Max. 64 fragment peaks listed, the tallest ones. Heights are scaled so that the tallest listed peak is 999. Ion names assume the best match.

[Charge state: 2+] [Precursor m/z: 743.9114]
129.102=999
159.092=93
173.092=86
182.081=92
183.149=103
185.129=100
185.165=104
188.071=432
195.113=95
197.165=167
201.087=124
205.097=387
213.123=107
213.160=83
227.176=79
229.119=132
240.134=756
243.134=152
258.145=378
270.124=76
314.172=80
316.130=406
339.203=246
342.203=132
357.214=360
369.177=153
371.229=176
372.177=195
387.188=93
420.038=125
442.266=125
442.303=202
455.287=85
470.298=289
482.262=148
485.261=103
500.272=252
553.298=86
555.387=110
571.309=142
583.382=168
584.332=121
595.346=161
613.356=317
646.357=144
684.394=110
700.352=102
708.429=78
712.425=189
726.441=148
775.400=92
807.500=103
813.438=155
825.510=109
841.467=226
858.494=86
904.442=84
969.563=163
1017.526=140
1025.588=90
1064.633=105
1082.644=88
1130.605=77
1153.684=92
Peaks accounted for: b2-H2O at 240.13, y2-H2O at 316.13, y1 at 205.10, b2 at 258.15, b3 at 357.21, b4 at 470.30, internal LEEK at 500.27, b3-H2O at 339.20, b7 at 841.47, a4 at 442.30, internal LEE at 372.18, b6 at 712.43, internal EKI at 371.23, b5 at 583.38, b8 at 969.56, internal EEK-H2O at 369.18, internal LE at 243.13, y5 at 646.36, y8 at 1017.53, internal EV at 229.12, internal EVI at 342.20, internal EKIA at 442.27, internal AE at 201.09, a5 at 555.39, b9-H2O at 1064.63, internal VI-CO at 185.17, internal ILEE at 485.26, internal IA at 185.13, imm W at 159.09, internal EEK at 387.19, y6 at 775.40, b10 at 1153.68, b9 at 1082.64, internal AE-CO at 173.09, internal EVIL at 455.29, y7 at 904.44, internal VI at 213.16, internal IAE at 314.17, internal IL at 227.18, y9 at 1130.61
Proposed peptide: KEVILEEKIAEW (0.99)
Modifications: none
Molecular formula: C69H111N15O21
Intensity explained: 63%
Protein match: Prostaglandin E synthase 2 (pges-2, Q21925)
Position in protein: 313-324
Observed mass: 1485.808 Da
Order not fixed by the main ion series: K1-E2

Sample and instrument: The sample originates from Caenorhabditis elegans. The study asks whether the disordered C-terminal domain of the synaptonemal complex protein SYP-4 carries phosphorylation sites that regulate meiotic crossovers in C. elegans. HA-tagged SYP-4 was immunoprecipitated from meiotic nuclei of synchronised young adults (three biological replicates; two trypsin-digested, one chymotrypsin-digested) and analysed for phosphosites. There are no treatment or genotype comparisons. Experimental condition: strain: syp-4::ha(ie29); gfp::cosa-1(meIs8); genotype: HA-tagged SYP-4, GFP-tagged COSA-1; material: meiotic nuclei from germline; time: young adult (48 hours after L1); medium: peptone-enriched nematode growth medium with E. coli OP50; treatment: bait: anti-HA antibody (SYP-4::HA); extract: anti-HA immunoprecipitation, in-gel digestion. Digested with chymotrypsin.